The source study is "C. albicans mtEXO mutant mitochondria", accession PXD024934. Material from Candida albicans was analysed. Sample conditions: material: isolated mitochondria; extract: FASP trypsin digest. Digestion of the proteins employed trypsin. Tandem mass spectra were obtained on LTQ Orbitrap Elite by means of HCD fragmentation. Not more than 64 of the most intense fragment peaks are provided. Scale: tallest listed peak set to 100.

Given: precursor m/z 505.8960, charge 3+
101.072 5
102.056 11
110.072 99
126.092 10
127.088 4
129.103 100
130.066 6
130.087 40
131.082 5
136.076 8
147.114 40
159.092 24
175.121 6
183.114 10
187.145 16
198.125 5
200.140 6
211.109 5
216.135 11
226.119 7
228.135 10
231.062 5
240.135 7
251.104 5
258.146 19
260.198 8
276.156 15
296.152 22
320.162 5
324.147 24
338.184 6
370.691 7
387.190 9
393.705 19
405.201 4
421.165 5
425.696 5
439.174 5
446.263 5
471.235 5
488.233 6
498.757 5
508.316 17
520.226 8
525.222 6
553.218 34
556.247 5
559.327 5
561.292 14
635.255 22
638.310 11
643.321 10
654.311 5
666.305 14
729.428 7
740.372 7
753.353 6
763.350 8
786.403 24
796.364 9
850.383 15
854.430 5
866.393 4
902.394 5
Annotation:
| m/z | ion |
|---|---|
| 102.06 | imm E |
| 110.07 | imm H |
| 129.10 | y(1)-H2O |
| 130.09 | y(1)-NH3 |
| 147.11 | y(1) |
| 159.09 | imm W |
| 198.13 | int(SK-H2O) |
| 216.14 | int(SK) |
| 228.14 | int(GGI) |
| 231.06 | int(DD) |
| 258.15 | y(2)-H2O |
| 276.16 | y(2) |
| 296.15 | a(2) |
| 324.15 | b(2) |
| 387.19 | y(3)-H2O |
| 405.20 | y(3) |
| 421.17 | b(3)-H2O |
| 425.70 | y(7)(2+) |
| 439.17 | b(3) |
| 520.23 | y(4) |
| 525.22 | a(5) |
| 553.22 | b(5) |
| 556.25 | b(10)(2+) |
| 635.26 | y(5) |
| 638.31 | a(6) |
| 666.31 | b(6) |
| 763.35 | y(6) |
| 850.38 | y(7) |
Candidate: HWDGGISKDDEEK (confidence 99%)
Monoisotopic mass: 1514.6638 Da; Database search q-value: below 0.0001; Protein match: Sterol 24-C-methyltransferase (ERG6, O74198); Position in protein: 52-64; Protein's organism: Candida albicans; Order not shown by the fragments: H1-W2